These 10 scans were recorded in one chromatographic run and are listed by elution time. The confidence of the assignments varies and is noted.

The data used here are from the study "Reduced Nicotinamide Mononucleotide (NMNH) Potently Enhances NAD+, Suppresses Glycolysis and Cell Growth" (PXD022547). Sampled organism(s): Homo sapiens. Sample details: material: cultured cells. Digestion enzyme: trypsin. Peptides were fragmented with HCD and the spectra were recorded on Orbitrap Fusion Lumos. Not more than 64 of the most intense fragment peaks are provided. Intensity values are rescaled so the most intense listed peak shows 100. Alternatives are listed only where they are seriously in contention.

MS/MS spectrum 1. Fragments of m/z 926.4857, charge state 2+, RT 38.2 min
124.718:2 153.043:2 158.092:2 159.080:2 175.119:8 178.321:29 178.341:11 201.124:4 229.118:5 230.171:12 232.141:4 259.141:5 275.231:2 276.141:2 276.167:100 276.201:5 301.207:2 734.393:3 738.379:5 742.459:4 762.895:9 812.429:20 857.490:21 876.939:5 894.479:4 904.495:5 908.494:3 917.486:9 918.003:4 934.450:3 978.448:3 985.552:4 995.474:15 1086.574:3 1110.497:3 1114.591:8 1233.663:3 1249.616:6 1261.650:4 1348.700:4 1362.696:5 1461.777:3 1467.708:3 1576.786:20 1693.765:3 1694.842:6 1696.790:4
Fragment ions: 175.119: y1 +R, 276.167: y2 +T, 738.379: y6, 995.474: y8 +QE, 1110.497: y9 +D, 734.393: y10^2 +K[TMT6plex], 762.895: y11^2 +G, 812.429: y12^2 +V, 876.939: y13^2 +E, 229.118: b2 +VE, 742.459: b5 +VGK[TMT6plex], 857.490: b6 +D, 985.552: b7 +Q, 1114.591: b8 +E, 1261.650: b9 +F, 1362.696: b10 +T, 1461.777: b11 +V, 1576.786: b12 +D, 158.092: y1-NH3, 259.141: y2-NH3, 978.448: y8-NH3, 201.124: a2, 1233.663: a9, 917.486: precursor-H2O^2, 230.171: tag ion
Candidate peptides:
#1 VEVGK[TMT6plex]DQEFTVDTR (prob. 99%)
Explained intensity: 73% | Taxon: Homo sapiens | Precursor neutral mass: 1850.957 Da | Order not fixed by the main ion series: none

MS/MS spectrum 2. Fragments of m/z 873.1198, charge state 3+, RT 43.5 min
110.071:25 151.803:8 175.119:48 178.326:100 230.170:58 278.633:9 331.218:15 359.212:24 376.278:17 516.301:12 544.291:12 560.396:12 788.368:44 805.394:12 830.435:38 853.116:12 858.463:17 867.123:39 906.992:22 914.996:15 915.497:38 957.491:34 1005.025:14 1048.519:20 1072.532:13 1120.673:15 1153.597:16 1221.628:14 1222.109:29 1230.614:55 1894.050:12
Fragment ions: 175.119: y1 +R, 957.491: y8, 1072.532: y9 +D, 914.996: y14^2, 359.212: b1 +[TMT6plex]-E, 544.291: b3 +GQ, 788.368: b5 +ED, 830.435: b11^2, 1221.628: b18^2, 331.218: a1, 516.301: a3, 867.123: precursor-NH3^3, 110.071: immonium H, 230.170: tag ion, 915.497: y14^2 iso1
Candidate peptides:
#1 [TMT6plex]-EGQEDQGLTK[TMT6plex]DFSNSPLHR isolated at M+1 (prob. 90%)
Explained intensity: 54% | Taxon: Homo sapiens | Precursor neutral mass: 2616.338 Da (M+1 peak) | Order not fixed by the main ion series: G2-Q3, E4-D5, Q6-K10, F12-H18

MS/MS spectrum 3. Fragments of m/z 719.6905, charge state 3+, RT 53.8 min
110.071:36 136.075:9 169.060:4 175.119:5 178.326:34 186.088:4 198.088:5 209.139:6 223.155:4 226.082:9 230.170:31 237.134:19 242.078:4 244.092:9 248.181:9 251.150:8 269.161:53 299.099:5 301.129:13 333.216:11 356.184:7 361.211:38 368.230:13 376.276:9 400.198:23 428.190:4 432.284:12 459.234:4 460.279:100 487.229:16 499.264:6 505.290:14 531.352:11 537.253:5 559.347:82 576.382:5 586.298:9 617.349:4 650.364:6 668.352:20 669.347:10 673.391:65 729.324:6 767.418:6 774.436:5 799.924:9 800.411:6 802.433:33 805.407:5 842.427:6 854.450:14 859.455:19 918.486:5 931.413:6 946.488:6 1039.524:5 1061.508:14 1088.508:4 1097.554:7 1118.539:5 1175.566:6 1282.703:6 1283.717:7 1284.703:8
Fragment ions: 269.161: y2 +HL, 368.230: y3 +V, 505.290: y4 +H, 668.352: y5 +Y, 767.418: y6 +V, 854.450: y7 +S, 1039.524: y9 +GQ, 361.211: b1 +[TMT6plex]-M, 460.279: b2 +V, 559.347: b3 +V, 673.391: b4 +N, 802.433: b5 +E, 859.455: b6 +G, 946.488: b7 +S, 1061.508: b8 +D, 1118.539: b9 +G, 1175.566: b10 +G, 251.150: y2-H2O, 842.427: b6-NH3, 333.216: a1, 432.284: a2, 531.352: a3, 774.436: a5, 918.486: a7, 186.088: int GQ, 209.139: int HV-CO, 226.082: int NE-H2O, 237.134: int HV, 244.092: int NE, 301.129: int YH, 400.198: int VYH, 487.229: int SVYH, 499.264: int VYHV, 537.253: int YHVH, 110.071: immonium H, 136.075: immonium Y, 230.170: tag ion
Candidate peptides:
#1 [TMT6plex]-MVVNEGSDGGQSVYHVHL (prob. 99%)
Explained intensity: 79% | Taxon: Homo sapiens | Precursor neutral mass: 2156.050 Da | Order not fixed by the main ion series: H17-L18

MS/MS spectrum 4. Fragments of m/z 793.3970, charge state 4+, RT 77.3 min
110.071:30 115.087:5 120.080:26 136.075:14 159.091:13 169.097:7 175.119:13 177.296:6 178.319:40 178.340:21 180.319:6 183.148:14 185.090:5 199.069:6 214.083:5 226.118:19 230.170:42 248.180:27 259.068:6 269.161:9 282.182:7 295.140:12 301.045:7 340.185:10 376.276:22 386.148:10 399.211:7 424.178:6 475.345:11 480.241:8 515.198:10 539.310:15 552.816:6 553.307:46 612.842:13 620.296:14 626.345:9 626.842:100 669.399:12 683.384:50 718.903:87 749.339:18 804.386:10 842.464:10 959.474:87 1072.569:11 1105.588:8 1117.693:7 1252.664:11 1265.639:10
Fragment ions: 175.119: y1 +R, 620.296: y4 +WVC[Carbamidomethyl], 749.339: y5 +E, 959.474: y7 +PI, 480.241: y7^2, 1072.569: y8 +I, 553.307: b6^2, 1252.664: b7 +F, 626.842: b7^2, 683.384: b8^2 +I, 718.903: b9^2 +A, 169.097: int AP, 226.118: int PQ, 282.182: int IAP, 340.185: int PIE, 386.148: int PQC[Carbamidomethyl], 120.080: immonium F, 159.091: immonium W, 230.170: tag ion
Candidate peptides:
#1 [TMT6plex]-K[TMT6plex]C[Carbamidomethyl]GETAFIAPQC[Carbamidomethyl]EM[Oxidation]IPIEWVC[Carbamidomethyl]R isolated at M+1 (prob. 90%)
Explained intensity: 61% | Taxon: Homo sapiens | Precursor neutral mass: 3169.559 Da (M+1 peak) | Order not fixed by the main ion series: K1-A6, P10-M14, P16-I17, W19-C21

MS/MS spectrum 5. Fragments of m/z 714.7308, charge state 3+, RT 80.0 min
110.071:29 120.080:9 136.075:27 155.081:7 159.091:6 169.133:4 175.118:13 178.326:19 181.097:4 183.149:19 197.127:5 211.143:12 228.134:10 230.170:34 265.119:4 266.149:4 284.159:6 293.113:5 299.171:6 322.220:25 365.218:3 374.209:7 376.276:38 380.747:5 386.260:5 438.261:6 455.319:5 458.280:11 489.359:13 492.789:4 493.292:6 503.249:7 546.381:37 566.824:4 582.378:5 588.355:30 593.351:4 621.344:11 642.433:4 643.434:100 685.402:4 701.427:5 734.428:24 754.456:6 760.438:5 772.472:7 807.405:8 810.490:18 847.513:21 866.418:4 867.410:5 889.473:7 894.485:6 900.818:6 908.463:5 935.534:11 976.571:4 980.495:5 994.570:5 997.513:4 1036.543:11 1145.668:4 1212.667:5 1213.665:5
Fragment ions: 376.276: y1 +K[TMT6plex], 489.359: y2 +L, 546.381: y3 +G, 643.434: y4 +P, 322.220: y4^2, 772.472: y5 +E, 935.534: y6 +Y, 1145.668: y8 +PI, 228.134: b2 +IN, 299.171: b3 +A, 997.513: b9, 754.456: y5-H2O, 866.418: b8-H2O, 155.081: int PG, 183.149: int LP-CO, 211.143: int LP, 265.119: int YE-CO, 293.113: int YE, 374.209: int PIY, 503.249: int PIYE, 136.075: immonium Y, 159.091: immonium W, 230.170: tag ion
Candidate peptides:
#1 INAWNSPTLPIYEPGLK[TMT6plex] (prob. 99%)
Explained intensity: 53% | Taxon: Homo sapiens | Precursor neutral mass: 2141.171 Da | Order not fixed by the main ion series: I1-N2, W4-L9, P10-I11

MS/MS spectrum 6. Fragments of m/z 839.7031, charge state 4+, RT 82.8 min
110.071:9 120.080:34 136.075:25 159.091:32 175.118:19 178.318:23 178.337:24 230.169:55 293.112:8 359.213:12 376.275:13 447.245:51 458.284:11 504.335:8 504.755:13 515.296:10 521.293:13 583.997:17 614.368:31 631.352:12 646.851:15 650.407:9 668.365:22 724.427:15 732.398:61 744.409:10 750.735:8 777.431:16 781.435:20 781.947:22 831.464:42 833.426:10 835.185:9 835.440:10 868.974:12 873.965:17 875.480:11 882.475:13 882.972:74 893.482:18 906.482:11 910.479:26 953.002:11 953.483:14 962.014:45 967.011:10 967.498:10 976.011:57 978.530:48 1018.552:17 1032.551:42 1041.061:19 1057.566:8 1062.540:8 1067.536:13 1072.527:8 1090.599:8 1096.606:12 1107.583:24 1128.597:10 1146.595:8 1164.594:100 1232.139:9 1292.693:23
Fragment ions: 175.118: y1 +R, 631.352: y5, 732.398: y6 +T, 831.464: y7 +V, 978.530: y8 +F, 1107.583: y9 +E, 1164.594: y10 +G, 1096.606: b15^2, 875.480: b19^3, 1018.552: b23^3, 1146.595: y10-H2O, 835.185: precursor-H2O^4, 835.440: precursor-NH3^4, 120.080: immonium F, 136.075: immonium Y, 159.091: immonium W, 230.169: tag ion
Candidate peptides:
#1 EVGVYEALK[TMT6plex]DDSWLK[TMT6plex]GEFVTTVQQR (prob. 90%)
Explained intensity: 38% | Taxon: Homo sapiens | Precursor neutral mass: 3354.783 Da | Order not fixed by the main ion series: E1-K15, T21-Q23

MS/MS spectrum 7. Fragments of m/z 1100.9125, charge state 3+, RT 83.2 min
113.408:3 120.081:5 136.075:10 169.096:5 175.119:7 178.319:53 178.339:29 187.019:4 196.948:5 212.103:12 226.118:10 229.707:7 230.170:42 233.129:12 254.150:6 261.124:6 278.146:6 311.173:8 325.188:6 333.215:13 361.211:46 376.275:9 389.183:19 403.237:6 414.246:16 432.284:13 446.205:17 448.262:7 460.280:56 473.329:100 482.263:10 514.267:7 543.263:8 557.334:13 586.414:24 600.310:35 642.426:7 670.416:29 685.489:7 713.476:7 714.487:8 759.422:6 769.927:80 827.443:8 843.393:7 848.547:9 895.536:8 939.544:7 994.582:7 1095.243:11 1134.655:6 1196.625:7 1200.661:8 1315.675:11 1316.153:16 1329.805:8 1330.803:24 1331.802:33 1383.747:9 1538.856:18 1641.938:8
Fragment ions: 175.119: y1 +R, 414.246: y4 +APA, 600.310: y6 +GE, 843.393: y8 +QD, 1200.661: y9 +K[TMT6plex], 1538.856: y12 +PQI, 769.927: y12^2, 827.443: y13^2 +D, 1315.675: y23^2, 361.211: b1 +[TMT6plex]-M, 460.280: b2 +V, 557.334: b3 +P, 670.416: b4 +I, 895.536: b7 +PAG, 333.215: a1, 432.284: a2, 642.426: a4, 226.118: int PAG, 325.188: int PAGV, 939.544: int PQIK[TMT6plex]QD, 120.081: immonium F, 230.170: tag ion
Candidate peptides:
#1 [TMT6plex]-MVPIPAGVFTMGTDDPQIK[TMT6plex]QDGEAPAR isolated at M+1 (prob. 99%)
Explained intensity: 45% | Taxon: Homo sapiens | Precursor neutral mass: 3299.716 Da (M+1 peak) | Order not fixed by the main ion series: P5-G7, V8-D14, P16-I18, Q20-D21, G22-E23, A24-A26

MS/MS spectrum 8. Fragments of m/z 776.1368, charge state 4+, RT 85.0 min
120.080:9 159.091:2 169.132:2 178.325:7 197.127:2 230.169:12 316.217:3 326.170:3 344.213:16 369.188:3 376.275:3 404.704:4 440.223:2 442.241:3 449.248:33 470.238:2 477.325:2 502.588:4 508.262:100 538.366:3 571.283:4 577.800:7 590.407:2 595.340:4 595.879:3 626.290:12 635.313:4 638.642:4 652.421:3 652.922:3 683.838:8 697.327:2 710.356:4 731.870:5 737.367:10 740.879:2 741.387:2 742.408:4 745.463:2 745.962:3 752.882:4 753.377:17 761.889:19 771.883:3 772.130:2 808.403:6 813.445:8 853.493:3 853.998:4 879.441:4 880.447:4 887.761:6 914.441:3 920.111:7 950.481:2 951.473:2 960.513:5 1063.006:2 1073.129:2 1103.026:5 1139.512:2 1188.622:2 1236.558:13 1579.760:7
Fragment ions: 442.241: y4, 571.283: y5 +E, 449.248: y8^2 +AVR, 577.800: y11^2 +AAD, 635.313: y12^2 +D, 761.889: y14^2 +PR, 508.262: y14^3, 638.642: y17^3 +FED, 887.761: y24^3, 920.111: y25^3 +P, 344.213: b1 +[TMT6plex]-N, 595.340: b4 +PPG, 742.408: b5 +F, 813.445: b6 +A, 960.513: b7 +F, 1188.622: b9 +VE, 1579.760: b12 +FED, 1103.026: b18^2, 710.356: y6-NH3, 752.882: y14-H2O^2, 753.377: y14-NH3^2, 1063.006: y19-NH3^2, 316.217: a1, 771.883: precursor-NH3^4, 369.188: int DPR, 440.223: int PRDA, 470.238: int PPGFA, 626.290: int PRDAAD, 120.080: immonium F, 230.169: tag ion, 772.130: precursor-NH3^4 iso1
Candidate peptides:
#1 [TMT6plex]-NPPGFAFVEFEDPRDAADAVRELD[Dehydrated]GR (prob. 80%)
Precursor neutral mass: 3100.518 Da

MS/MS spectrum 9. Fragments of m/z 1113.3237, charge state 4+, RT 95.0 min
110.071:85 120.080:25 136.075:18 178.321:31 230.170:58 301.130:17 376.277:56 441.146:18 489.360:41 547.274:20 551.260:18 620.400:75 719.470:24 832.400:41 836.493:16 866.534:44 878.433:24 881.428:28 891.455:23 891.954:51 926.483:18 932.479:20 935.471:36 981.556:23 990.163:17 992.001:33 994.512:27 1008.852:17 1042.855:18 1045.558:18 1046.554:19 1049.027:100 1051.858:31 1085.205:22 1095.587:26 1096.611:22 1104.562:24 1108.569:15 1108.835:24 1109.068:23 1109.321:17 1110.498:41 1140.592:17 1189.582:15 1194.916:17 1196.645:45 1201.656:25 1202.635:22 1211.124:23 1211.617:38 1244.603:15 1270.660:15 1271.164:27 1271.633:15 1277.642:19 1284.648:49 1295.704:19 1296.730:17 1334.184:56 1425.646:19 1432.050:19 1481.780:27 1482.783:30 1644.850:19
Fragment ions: 376.277: y1 +K[TMT6plex], 489.360: y2 +L, 620.400: y3 +M, 719.470: y4 +V, 866.534: y5 +F, 981.556: y6 +D, 1095.587: y7 +N, 1196.645: y8 +T, 1295.704: y9 +V, 1481.780: y11 +GE, 1644.850: y12 +Y, 891.455: y13^2 +H, 832.400: b6, 1110.498: b8 +YD, 1425.646: b11 +LSD, 891.954: b12^2 +K[TMT6plex], 935.471: b13^2 +S, 992.001: b14^2 +I, 1049.027: b15^2 +N, 1211.124: b19^2, 1284.648: b20^2 +F, 1334.184: b21^2 +V, 1008.852: b24^3 +HYG, 1051.858: b25^3 +E, 1194.916: b29^3, 932.479: y14-NH3^2, 1108.569: precursor-NH3^4, 301.130: int HY, 110.071: immonium H, 120.080: immonium F, 136.075: immonium Y, 230.170: tag ion, 1211.617: b19^2 iso1, 1482.783: y11 iso1
Candidate peptides:
#1 [TMT6plex]-NNASTDYDLSDK[TMT6plex]SINPLGGFVHYGEVTNDFVMLK[TMT6plex] isolated at M+2 (prob. 99%)
Explained intensity: 67% | Taxon: Homo sapiens | Precursor neutral mass: 4449.266 Da (M+2 peak) | Order not fixed by the main ion series: N1-D6, Y7-D8, L9-D11, P16-G19

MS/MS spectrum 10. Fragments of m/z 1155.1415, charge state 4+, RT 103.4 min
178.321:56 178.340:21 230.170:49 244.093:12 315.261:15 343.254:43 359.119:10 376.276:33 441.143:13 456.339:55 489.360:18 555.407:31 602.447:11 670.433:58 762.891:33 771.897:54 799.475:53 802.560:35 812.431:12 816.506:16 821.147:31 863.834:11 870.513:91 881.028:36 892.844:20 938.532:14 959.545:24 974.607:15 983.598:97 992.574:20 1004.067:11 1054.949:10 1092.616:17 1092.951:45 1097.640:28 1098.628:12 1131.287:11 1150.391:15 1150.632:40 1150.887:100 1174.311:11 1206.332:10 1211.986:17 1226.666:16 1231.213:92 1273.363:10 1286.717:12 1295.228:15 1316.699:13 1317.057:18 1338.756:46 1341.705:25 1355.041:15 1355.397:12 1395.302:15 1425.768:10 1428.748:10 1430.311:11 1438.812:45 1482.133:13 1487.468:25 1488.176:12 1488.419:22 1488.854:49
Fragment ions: 376.276: y1 +K[TMT6plex], 489.360: y2 +L, 602.447: y3 +L, 802.560: y5 +TV, 974.607: y7 +GD, 816.506: y12^2, 881.028: y13^2 +E, 938.532: y14^2 +D, 1004.067: y15^2 +M, 1231.213: y17^2 +PK[TMT6plex], 821.147: y17^3, 863.834: y18^3 +Q, 1338.756: y19^2 +S, 892.844: y19^3, 1395.302: y20^2 +L, 1438.812: y21^2 +S, 959.545: y21^3, 992.574: y22^3 +V, 1092.616: y25^3 +NSV, 1211.986: y28^3 +NED, 1273.363: y30^3 +AI, 343.254: b1 +[TMT6plex]-L, 456.339: b2 +I, 555.407: b3 +V, 670.433: b4 +D, 799.475: b5 +E, 870.513: b6 +A, 983.598: b7 +I, 1097.640: b8 +N, 1341.705: b10 +ED, 1428.748: b22^2, 1430.311: y21-NH3^2, 315.261: a1, 1150.391: precursor-H2O^4, 1150.632: precursor-NH3^4, 244.093: int NE, 359.119: int NED, 230.170: tag ion, 1092.951: y25^3 iso1, 1150.887: precursor-NH3^4 iso1
Candidate peptides:
#1 [TMT6plex]-LIVDEAINEDNSVVSLSQPK[TMT6plex]MDELQLFRGDTVLLK[TMT6plex] isolated at M+1 (prob. 99%)
Explained intensity: 74% | Taxon: Homo sapiens | Precursor neutral mass: 4616.537 Da (M+1 peak) | Order not fixed by the main ion series: E9-D10, N11-V13, P19-K20, L24-R28, G29-D30, T31-V32